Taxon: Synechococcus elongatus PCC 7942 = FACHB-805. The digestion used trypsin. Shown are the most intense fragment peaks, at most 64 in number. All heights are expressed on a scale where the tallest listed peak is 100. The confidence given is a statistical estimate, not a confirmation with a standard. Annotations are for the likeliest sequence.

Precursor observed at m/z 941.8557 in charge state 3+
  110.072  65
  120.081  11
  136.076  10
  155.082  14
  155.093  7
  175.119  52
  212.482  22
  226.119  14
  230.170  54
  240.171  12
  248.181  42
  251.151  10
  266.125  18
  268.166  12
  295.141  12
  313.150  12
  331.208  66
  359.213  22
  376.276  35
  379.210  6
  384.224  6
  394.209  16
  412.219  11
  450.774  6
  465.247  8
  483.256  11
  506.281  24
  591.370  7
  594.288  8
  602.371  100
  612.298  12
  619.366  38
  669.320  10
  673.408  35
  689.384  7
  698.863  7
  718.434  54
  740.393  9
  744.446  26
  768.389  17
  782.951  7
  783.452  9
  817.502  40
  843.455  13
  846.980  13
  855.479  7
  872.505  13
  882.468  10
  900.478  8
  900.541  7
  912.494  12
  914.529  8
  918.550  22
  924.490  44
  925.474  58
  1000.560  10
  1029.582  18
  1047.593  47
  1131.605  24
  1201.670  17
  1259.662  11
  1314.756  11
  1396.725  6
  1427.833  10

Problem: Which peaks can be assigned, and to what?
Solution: Imm-H (110.072); Imm-F (120.081); int. PG (155.082); cleaved tag (230.170); int. IH (251.151); int. HQ (266.125); int. PGI (268.166); b1 (359.213); y1 (376.276); int. IHQ (379.210); b2 (506.281); a3 (591.370); y3 (602.371); b3 (619.366); y4 (673.408); y10^2+ (698.863); b4 (718.434); y5 (744.446); b12^2+ (782.951); b12^2+ 13C (783.452); b5 (817.502); b13^2+ (846.980); y6-NH3 (855.479); y6 (872.505); b6-H2O (900.541); b14^2+ (912.494); b6 (918.550); y7 (1000.560); b7-H2O (1029.582); b7 (1047.593); y8 (1131.605); b9 (1201.670); y9 (1259.662); b10 (1314.756); y10 (1396.725); b11 (1427.833)

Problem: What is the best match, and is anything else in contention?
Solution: [TMT6plex]-EFIVVTEPGIIHQMQQAAPEK[TMT6plex]
Confidence: confident

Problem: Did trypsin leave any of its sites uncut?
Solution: Zero missed sites.

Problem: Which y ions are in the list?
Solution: y1, y3, y4, y5, y6, y7, y8, y9 and y10.